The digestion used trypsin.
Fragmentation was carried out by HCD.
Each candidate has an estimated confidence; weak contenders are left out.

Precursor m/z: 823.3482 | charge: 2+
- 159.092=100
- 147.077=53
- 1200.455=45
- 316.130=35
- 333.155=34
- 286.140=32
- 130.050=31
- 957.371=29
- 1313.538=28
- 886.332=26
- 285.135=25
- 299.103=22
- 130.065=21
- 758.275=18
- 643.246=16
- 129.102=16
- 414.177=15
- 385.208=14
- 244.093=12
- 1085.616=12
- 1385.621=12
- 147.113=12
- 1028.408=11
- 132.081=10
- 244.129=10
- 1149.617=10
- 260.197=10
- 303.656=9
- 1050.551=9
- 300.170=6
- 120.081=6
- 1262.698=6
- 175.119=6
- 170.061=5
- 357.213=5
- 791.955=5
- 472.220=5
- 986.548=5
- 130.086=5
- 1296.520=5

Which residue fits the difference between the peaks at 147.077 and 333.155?
The observed gap, 186.078, agrees with the residue mass of tryptophan (W), 186.079.

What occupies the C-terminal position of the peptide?
Glutamine, symbol Q.

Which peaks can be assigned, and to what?
147.077 = y1 +Q | 333.155 = y2 +W | 285.135 = b2 +FH | 414.177 = b3 +E | 643.246 = b5 +ND | 758.275 = b6 +N(deam) | 886.332 = b8 +GA | 957.371 = b9 +A | 1028.408 = b10 +A | 1200.455 = b12 +GD | 1313.538 = b13 +L | 130.050 = y1-NH3 | 316.130 = y2-NH3 | 1296.520 = b13-NH3 | 244.093 = int EN | 286.140 = int GDL | 300.170 = int LW | 472.220 = int GDLW | 120.081 = imm. F | 159.092 = imm. W

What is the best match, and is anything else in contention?
FHENDN(deam)GAAAGDLWQ
Match probability: 98%

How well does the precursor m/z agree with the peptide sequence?
Computed m/z 823.3475, giving +0.8 ppm error.

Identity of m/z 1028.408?
The ion b10 accounts for m/z 1028.408: the first 10 residues (FHENDNGAAA), charge 1+.

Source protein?
Protein CASP (CUX1, Q13948, Homo sapiens), residues 664 to 678.

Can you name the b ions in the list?
b2, b3, b5, b6, b8, b9, b10, b12 and b13.